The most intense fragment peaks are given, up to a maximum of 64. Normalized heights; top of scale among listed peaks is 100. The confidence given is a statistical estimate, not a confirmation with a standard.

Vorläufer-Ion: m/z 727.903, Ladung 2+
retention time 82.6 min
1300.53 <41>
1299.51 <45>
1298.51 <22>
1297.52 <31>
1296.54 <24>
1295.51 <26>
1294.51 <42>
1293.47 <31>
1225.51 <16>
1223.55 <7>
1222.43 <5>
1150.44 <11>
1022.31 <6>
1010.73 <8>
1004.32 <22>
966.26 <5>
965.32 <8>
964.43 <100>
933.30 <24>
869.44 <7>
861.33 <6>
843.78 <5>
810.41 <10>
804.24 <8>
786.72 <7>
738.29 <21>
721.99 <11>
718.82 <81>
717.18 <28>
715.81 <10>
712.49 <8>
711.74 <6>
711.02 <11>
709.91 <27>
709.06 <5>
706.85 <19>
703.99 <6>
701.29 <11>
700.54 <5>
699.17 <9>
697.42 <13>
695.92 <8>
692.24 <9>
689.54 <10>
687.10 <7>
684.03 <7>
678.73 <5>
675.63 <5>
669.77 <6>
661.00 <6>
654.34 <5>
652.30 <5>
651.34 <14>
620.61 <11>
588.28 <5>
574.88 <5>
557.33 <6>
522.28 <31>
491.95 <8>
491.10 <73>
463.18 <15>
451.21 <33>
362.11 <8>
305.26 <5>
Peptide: [+304.2071]-GEPESEAK[+304.2071] (confident, 99%)
Formula: C50[13C]14H105N11[15N]4O22
Explained intensity: 46%
Matched peaks: 451.21 y1 | 522.28 y2 | 651.34 y3 | 738.29 y4 | 964.43 y6 | 362.11 b1 | 491.10 b2 | 588.28 b3 | 717.18 b4 | 804.24 b5 | 933.30 b6 | 1004.32 b7 | 699.17 b4-H2O | 463.18 a2 | 718.82 precursor-H2O++ | 491.95 b2 iso1 | 652.30 y3 iso1 | 965.32 y6 iso1

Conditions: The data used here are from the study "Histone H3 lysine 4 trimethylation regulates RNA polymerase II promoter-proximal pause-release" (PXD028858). The material is from Mus musculus. Sample details: strain: E14 embryonic stem cells, DPY30-mAID; material: cells; extract: immunoprecipitate; mixed conditions: vehicle (DMSO) 0 h and auxin 8 h; anti-RNA polymerase II and IgG control pull-downs. Cleaved with trypsin. The instrument in this experiment was Orbitrap Fusion Lumos; ions were fragmented by CID. Low-resolution MS/MS; allow 0.5 m/z on fragment masses.